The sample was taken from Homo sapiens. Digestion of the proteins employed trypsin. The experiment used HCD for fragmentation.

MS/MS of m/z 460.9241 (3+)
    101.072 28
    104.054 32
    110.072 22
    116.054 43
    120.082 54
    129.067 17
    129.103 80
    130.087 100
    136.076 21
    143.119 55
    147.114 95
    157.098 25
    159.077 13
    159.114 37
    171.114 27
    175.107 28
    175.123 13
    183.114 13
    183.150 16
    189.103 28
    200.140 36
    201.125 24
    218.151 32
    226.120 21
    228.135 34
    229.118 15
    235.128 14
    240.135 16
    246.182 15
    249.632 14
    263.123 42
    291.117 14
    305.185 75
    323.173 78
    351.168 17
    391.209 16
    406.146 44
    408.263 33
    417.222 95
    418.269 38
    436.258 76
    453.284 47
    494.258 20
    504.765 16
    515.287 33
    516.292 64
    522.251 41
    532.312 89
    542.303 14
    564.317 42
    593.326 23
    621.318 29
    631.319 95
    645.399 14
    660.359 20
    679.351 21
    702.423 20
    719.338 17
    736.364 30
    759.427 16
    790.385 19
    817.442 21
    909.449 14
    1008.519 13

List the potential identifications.
PPQLQN(+0.98)GLNLSAK
Match probability: 0.98
Runners-up: none in contention

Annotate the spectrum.
147.11 is y1 | 218.15 is y2 | 305.19 is y3 | 418.27 is y4 | 532.31 is y5 | 645.40 is y6 | 702.42 is y7 | 817.44 is y8 | 323.17 is b3 | 436.26 is b4 | 564.32 is b5 | 679.35 is b6 | 736.36 is b7 | 129.10 is y1-H2O | 130.09 is y1-NH3 | 200.14 is y2-H2O | 201.13 is y2-NH3 | 515.29 is y5-NH3 | 719.34 is b7-NH3 | 408.26 is a4 | 101.07 is Q immonium

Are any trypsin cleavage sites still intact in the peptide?
Missed sites: 0.